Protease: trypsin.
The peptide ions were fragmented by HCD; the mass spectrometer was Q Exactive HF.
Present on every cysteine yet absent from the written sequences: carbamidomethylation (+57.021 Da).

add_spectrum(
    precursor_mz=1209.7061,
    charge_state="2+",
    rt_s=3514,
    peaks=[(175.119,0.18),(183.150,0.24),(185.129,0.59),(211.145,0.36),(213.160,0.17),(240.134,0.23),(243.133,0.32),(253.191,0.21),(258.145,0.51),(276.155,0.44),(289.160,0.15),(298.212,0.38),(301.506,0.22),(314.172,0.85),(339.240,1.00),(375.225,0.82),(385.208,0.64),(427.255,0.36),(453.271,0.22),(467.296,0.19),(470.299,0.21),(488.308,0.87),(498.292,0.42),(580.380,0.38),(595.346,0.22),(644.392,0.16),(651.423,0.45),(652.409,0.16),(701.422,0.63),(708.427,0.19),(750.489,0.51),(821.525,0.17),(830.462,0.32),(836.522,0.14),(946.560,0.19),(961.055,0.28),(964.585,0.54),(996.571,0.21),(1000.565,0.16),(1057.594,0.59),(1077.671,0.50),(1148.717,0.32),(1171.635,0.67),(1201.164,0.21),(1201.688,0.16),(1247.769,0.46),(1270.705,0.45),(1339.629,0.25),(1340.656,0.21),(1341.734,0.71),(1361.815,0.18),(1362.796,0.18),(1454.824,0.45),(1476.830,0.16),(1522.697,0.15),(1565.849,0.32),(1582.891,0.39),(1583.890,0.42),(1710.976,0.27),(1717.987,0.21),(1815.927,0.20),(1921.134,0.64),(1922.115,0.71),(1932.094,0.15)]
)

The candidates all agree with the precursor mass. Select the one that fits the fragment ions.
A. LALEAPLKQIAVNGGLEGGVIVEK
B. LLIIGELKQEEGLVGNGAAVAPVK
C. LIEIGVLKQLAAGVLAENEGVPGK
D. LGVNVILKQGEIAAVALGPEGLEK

Chosen: A (LALEAPLKQIAVNGGLEGGVIVEK). Count the b and y ions that match: 30 for A, 0 for B, 0 for C and 1 for D.

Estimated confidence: 99%
Explained peaks: 183.15 (internal-PL-CO), 185.13 (b2), 211.15 (internal-PL), 213.16 (internal-VI), 243.13 (internal-LE), 258.15 (y2-H2O), 276.16 (y2), 298.21 (b3), 314.17 (internal-ALE), 339.24 (internal-PLK), 375.23 (y3), 385.21 (internal-ALEA), 427.26 (b4), 467.30 (internal-PLKQ), 470.30 (y4-H2O), 488.31 (y4), 498.29 (b5), 580.38 (internal-PLKQI), 595.35 (b6), 644.39 (y6), 651.42 (internal-PLKQIA), 701.42 (y7), 708.43 (b7), 830.46 (y8), 836.52 (b8), 946.56 (b9-H2O), 961.06 (y19++), 964.59 (b9), 996.57 (y20++), 1000.57 (y10), 1057.59 (y11), 1077.67 (b10), 1148.72 (b11), 1171.64 (y12), 1247.77 (b12), 1270.71 (y13), 1341.73 (y14), 1361.82 (b13), 1454.82 (y15), 1565.85 (y16-NH3), 1582.89 (y16), 1583.89 (y16 iso1), 1710.98 (y17), 1717.99 (b17), 1921.13 (y19)